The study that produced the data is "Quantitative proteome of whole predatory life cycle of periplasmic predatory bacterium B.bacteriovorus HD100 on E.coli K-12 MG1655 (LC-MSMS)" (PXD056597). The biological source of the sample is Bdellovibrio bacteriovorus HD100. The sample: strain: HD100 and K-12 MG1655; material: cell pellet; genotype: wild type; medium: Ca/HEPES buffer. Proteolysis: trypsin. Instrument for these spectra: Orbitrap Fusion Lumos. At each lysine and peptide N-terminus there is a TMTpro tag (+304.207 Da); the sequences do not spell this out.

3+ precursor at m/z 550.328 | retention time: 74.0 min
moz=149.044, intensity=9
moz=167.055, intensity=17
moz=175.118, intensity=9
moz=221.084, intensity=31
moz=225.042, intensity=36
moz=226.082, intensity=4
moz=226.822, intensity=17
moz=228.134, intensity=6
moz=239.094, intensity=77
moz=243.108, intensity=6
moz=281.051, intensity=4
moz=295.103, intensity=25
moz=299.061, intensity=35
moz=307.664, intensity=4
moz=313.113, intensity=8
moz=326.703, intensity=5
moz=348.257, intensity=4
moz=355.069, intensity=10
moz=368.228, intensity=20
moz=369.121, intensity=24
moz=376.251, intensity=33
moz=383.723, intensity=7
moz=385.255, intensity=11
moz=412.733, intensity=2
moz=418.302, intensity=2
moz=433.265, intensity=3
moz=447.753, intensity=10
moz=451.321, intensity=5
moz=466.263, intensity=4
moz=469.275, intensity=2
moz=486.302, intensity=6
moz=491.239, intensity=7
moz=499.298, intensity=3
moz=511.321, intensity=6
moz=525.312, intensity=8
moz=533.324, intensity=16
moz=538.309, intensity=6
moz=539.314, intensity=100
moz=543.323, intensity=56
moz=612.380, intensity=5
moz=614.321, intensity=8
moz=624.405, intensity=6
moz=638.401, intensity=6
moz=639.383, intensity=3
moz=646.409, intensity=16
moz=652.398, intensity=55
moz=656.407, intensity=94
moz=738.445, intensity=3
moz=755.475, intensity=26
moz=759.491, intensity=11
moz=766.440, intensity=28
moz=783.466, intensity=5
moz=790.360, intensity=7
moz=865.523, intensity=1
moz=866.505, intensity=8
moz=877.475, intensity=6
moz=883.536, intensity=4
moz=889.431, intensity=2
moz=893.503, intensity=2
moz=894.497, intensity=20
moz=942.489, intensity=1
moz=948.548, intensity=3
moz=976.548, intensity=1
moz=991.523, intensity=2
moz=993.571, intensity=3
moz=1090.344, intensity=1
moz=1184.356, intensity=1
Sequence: AYLNQVIGTPIR 0.99
PTMs: only the fixed ones; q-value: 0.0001; Organism: Bdellovibrio bacteriovorus; Precursor neutral mass: 1647.962 Da
Fragment ions:
175.118 → y1
228.134 → internal LN
243.108 → internal NQ
348.257 → a1
368.228 → y3-17
376.251 → b1
385.255 → y3
433.265 → y8-18^2
469.275 → y4-17
486.302 → y4
511.321 → a2
525.312 → y5-18
539.314 → b2
543.323 → y5
624.405 → a3
638.401 → y6-18
639.383 → y6-17
652.398 → b3
656.407 → y6
738.445 → y7-17
755.475 → y7
766.440 → b4
865.523 → y8-18
866.505 → y8-17
877.475 → b5-17
883.536 → y8
894.497 → b5
976.548 → b6-17
993.571 → b6